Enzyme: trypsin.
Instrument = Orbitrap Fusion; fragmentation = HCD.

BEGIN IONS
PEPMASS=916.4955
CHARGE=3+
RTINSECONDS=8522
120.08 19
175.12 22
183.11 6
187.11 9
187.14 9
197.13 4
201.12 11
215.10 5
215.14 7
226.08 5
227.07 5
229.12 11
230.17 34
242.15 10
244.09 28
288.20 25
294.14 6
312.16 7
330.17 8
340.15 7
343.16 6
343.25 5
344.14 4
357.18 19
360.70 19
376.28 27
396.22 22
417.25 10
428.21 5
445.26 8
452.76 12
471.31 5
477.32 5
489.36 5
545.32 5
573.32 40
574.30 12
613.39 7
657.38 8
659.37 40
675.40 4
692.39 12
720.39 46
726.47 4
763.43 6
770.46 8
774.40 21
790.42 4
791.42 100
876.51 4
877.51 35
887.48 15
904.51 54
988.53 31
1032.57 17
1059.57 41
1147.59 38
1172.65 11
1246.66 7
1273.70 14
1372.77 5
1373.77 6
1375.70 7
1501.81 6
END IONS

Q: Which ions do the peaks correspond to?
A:
175.12 y(1) +R
288.20 y(2) +I
417.25 y(3) +E
659.37 y(5) +LE
774.40 y(6) +D
887.48 y(7) +I
988.53 y(8) +T
1059.57 y(9) +A
1172.65 y(10) +L
1273.70 y(11) +T
1372.77 y(12) +V
1501.81 y(13) +E
445.26 b(2) +[TMT6plex]-SQ
573.32 b(3) +Q
720.39 b(4) +F
791.42 b(5) +A
904.51 b(6) +L
1032.57 b(7) +Q
1147.59 b(8) +D
1246.66 b(9) +V
1375.70 b(10) +E
545.32 a(3)
692.39 a(4)
763.43 a(5)
876.51 a(6)
183.11 internal-VT-H2O
187.11 internal-DV-CO
187.14 internal-TL-CO
197.13 internal-TL-H2O
201.12 internal-VT
215.10 internal-DV
215.14 internal-TL
229.12 internal-VE
242.15 internal-LQ
244.09 internal-QD
312.16 internal-EVT-H2O
330.17 internal-EVT
343.16 internal-QDV
344.14 internal-DVE
357.18 internal-LQD
428.21 internal-ALQD
120.08 imm(F)
230.17 whole tag
1373.77 y(12) 13C

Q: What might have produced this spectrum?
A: [TMT6plex]-SQQFALQDVEVTLATIDLEEIR, probability 0.99